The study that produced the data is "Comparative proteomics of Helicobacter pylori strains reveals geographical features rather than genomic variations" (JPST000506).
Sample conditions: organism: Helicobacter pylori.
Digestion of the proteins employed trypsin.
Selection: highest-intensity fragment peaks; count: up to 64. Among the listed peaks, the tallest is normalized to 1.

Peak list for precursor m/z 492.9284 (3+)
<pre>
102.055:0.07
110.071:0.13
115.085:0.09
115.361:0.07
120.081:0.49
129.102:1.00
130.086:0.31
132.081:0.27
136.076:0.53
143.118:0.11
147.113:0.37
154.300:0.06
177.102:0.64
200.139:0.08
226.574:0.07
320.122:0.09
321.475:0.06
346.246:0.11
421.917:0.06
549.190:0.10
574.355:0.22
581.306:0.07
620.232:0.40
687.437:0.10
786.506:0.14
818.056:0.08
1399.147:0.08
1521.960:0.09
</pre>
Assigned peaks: y1+ +K at 147.11 | y3+ +AK at 346.25 | y5+ +LD at 574.36 | y6+ +I at 687.44 | y7+ +V at 786.51 | b2+ +(cam)-FD at 320.12 | b4+ +DN at 549.19 | b5+ +A at 620.23 | y1-H2O+ at 129.10 | y1-NH3+ at 130.09 | a1+ at 177.10 | AK internal at 200.14 | immonium F at 120.08
Suggested sequence: (cam)-FDDNAAVILDAKK
Certainty: likely, 70%